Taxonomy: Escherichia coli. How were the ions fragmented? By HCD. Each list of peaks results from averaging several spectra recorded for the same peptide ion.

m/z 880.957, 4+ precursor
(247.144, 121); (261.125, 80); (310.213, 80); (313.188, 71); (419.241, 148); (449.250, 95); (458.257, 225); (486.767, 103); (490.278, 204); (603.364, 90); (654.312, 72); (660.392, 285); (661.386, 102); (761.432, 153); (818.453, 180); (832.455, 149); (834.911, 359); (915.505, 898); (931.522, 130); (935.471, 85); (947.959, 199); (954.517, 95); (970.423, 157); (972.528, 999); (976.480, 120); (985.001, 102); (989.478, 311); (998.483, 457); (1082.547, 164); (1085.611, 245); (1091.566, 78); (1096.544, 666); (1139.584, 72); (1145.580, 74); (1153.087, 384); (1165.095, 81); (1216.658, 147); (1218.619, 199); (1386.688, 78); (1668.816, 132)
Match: VFIEHNDN(deam)FRLPANPETPVIMIGPGTGIAPFR (confidence 70%); alternatively VFIEHN(deam)DNFRLPANPETPVIMIGPGTGIAPFR (confidence 25%)
The doubt is over which residue is modified.
Source protein: Sulfite reductase [NADPH] flavoprotein alpha-component (cysJ, P38038)
Species: Escherichia coli
Ion assignments, assuming the first: b2 (247.144) | int PVI (310.213) | y3 (419.241) | y9-H2O 2+ (449.250) | y9 2+ (458.257) | y10 2+ (486.767) | y4 (490.278) | y5 (603.364) | y7 (761.432) | y8 (818.453) | b14 2+ (834.911) | y9 (915.505) | b16 2+ (947.959) | b8 (970.423) | y10 (972.528) | b17-H2O 2+ (989.478) | b17 2+ (998.483) | y11 (1085.611) | b19 2+ (1096.544) | b20 2+ (1153.087) | y12 (1216.658) | b11 (1386.688) | b14 (1668.816)